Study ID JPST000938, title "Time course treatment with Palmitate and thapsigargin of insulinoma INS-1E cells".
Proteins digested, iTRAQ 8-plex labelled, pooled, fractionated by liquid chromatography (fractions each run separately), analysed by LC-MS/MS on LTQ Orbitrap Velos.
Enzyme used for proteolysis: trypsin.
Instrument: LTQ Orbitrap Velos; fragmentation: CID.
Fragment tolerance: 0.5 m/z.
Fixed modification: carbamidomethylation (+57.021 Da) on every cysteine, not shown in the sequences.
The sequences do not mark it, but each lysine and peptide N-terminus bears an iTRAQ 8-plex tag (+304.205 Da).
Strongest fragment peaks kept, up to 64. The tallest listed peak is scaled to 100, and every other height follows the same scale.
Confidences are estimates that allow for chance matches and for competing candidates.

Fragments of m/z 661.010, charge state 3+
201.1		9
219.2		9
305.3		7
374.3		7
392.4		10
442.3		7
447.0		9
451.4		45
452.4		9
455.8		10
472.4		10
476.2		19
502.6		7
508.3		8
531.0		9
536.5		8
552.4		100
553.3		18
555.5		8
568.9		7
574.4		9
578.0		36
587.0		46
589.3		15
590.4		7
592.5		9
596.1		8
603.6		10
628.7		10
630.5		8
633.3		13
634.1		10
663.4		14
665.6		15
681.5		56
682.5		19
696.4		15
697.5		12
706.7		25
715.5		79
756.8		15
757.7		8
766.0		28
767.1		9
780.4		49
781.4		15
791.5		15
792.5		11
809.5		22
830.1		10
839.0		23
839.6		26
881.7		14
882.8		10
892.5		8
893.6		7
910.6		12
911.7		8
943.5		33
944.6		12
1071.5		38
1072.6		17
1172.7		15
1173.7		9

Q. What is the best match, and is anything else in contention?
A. SCLDYQTQETK, probability 99%

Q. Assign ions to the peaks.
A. 451.4: y1 +K, 681.5: y3 +ET, 809.5: y4 +Q, 910.6: y5 +T, 455.8: y5(2+), 392.4: b1 +S, 780.4: b4 +CLD, 943.5: b5 +Y, 472.4: b5(2+), 1071.5: b6 +Q, 536.5: b6(2+), 1172.7: b7 +T, 587.0: b7(2+), 766.0: b10(2+) +QET, 663.4: y3-H2O, 791.5: y4-H2O, 892.5: y5-H2O, 447.0: y5-H2O(2+), 592.5: y7-H2O(2+), 578.0: b7-H2O(2+), 552.4: b2 or y2, 715.5: b9(2+) or y9(2+), 452.4: y1 isotope, 682.5: y3 isotope, 781.4: b4 isotope, 911.7: y5 isotope, 944.6: b5 isotope, 1072.6: b6 isotope, 1173.7: b7 isotope